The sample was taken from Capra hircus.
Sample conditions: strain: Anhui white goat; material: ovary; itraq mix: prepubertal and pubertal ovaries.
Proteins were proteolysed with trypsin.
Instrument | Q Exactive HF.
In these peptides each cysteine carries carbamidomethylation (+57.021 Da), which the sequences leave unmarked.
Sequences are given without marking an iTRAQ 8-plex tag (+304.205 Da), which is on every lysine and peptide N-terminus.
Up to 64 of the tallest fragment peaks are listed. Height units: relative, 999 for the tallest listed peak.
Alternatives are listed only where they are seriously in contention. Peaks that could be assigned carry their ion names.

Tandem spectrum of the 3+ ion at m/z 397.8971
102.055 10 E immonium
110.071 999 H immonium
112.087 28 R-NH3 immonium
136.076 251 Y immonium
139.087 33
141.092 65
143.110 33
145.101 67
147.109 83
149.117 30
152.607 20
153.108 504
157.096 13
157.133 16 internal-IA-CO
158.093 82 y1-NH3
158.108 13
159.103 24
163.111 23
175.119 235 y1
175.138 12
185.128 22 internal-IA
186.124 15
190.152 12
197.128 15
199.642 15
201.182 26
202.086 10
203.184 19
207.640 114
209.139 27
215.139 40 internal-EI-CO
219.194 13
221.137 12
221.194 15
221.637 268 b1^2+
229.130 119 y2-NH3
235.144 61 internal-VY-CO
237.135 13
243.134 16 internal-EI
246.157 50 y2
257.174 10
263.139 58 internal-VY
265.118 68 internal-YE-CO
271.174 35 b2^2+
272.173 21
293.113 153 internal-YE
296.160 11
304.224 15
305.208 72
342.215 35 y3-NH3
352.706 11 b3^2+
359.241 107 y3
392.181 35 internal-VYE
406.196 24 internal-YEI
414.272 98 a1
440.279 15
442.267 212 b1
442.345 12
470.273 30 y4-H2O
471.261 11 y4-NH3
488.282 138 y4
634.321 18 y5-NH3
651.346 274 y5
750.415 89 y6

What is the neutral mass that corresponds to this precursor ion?
1190.669 Da; that is (m/z − 1.00728) times 3.

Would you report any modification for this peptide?
None.

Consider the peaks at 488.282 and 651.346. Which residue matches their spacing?
The residue matching the gap of 163.064 is tyrosine (Y), residue mass 163.063.

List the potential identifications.
HVYEIAR (firm, 99%)

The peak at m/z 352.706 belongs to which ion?
Peak at m/z 352.706, assigned b3^2+: the first 3 residues (HVY), charge 2+.

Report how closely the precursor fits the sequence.
From the calculated m/z, 397.8978, an error of -1.7 ppm follows.

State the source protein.
Large ribosomal subunit protein uL11m (MRPL11, A0A452ENT4), residues 116 to 122; number of other genes with the same peptide: 1.

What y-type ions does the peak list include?
y1, y2, y3, y4, y5 and y6.